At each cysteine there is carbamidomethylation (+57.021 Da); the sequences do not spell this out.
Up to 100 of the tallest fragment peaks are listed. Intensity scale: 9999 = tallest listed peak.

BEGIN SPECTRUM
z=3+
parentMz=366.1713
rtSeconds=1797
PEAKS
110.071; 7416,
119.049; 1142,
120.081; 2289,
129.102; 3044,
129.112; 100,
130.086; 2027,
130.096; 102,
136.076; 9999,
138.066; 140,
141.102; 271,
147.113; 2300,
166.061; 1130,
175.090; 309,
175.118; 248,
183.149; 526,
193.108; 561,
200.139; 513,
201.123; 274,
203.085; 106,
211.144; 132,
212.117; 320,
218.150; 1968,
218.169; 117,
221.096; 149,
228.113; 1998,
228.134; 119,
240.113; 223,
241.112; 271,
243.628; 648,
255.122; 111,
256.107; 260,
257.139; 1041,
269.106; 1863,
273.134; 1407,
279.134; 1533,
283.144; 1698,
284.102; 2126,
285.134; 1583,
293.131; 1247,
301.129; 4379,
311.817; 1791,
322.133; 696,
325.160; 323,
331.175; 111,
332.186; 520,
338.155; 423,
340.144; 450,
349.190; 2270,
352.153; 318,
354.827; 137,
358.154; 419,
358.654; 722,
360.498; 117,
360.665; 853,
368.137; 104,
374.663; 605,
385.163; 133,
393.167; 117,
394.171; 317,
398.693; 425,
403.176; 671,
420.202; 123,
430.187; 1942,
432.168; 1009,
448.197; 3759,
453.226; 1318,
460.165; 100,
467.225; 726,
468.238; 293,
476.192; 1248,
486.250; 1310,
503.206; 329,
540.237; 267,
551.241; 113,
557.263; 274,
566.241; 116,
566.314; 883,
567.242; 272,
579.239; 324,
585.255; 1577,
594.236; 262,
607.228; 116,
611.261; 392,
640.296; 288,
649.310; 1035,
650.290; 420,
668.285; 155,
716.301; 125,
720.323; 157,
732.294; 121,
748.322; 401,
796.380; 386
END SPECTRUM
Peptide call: YHFYHMAK
Assignment confidence: 99%
PTMs: none | Calculated monoisotopic mass: 1095.4960 Da | Measured neutral mass: 1095.492 Da | Stretches of unproven order: none
Assignments:
mz,ion
110.071,immonium H
120.081,immonium F
129.102,y1-H2O
130.086,y1-NH3
136.076,immonium Y
147.113,y1
175.090,MA-CO internal
200.139,y2-H2O
201.123,y2-NH3
203.085,MA internal
218.150,y2
241.112,HM-CO internal
243.628,y4++
257.139,HF-CO internal
269.106,HM internal
273.134,a2
285.134,HF internal
301.129,b2
311.817,y7+++
325.160,y5++
340.144,HMA internal
349.190,y3
360.498,precursor-NH3+++
374.663,b5++
398.693,y6++
420.202,a3
430.187,b3-H2O
432.168,YHM internal
448.197,b3
467.225,y7++
468.238,y4-H2O
486.250,y4
503.206,YHMA internal
579.239,FYHM internal
585.255,HFYH internal
611.261,b4
649.310,y5
720.323,a5
748.322,b5
796.380,y6

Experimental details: The sample comes from Homo sapiens. The data were collected using HCD fragmentation.